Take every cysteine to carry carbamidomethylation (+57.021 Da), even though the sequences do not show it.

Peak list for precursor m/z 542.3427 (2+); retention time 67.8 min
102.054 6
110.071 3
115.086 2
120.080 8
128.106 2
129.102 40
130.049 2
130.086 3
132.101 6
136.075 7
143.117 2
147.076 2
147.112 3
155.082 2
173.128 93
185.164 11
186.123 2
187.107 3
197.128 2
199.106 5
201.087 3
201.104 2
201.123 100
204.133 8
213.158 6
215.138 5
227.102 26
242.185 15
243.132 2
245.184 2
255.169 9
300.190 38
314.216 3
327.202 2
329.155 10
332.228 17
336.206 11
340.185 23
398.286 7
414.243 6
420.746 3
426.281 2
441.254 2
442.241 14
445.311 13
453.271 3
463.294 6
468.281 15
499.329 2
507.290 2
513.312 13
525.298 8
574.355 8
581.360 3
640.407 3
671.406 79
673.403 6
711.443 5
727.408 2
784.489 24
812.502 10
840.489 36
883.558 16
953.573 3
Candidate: SLVLPELKGK
Confidence: 0.99
Not ruled out: nothing close
Mods: none
Elemental formula: C50H90N12O14
Monoisotopic mass: 1082.6699 Da
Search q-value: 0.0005
Species: Bacillus subtilis
Measured neutral mass: 1082.671 Da
Ions assigned: y1 = 147.112, y2 = 204.133, y3 = 332.228, y4 = 445.311, y5 = 574.355, y6 = 671.406, y6^2+ = 336.206, y7 = 784.489, y8 = 883.558, b2 = 201.123, b3 = 300.190, y1-H2O = 129.102, y1-NH3 = 130.086, y2-H2O = 186.123, y2-NH3 = 187.107, y3-H2O = 314.216, y6-H2O^2+ = 327.202, a2 = 173.128, internal-LV-CO = 185.164, internal-PE-CO = 199.106, internal-LV = 213.158, internal-EL-CO = 215.138, internal-PE = 227.102, internal-LK = 242.185, internal-EL = 243.132, internal-LPE = 340.185, internal-LPEL = 453.271, internal-PELK = 468.281, internal-PELKG = 525.298, imm(E) = 102.054

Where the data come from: The biological source of the sample is Bacillus subtilis subsp. subtilis str. 168. Sample details: strain: 168 trp+; material: cells (intracellular proteins); extract: Lys-C digest; method: Q Exactive, HCD. Peptide fragmentation: HCD.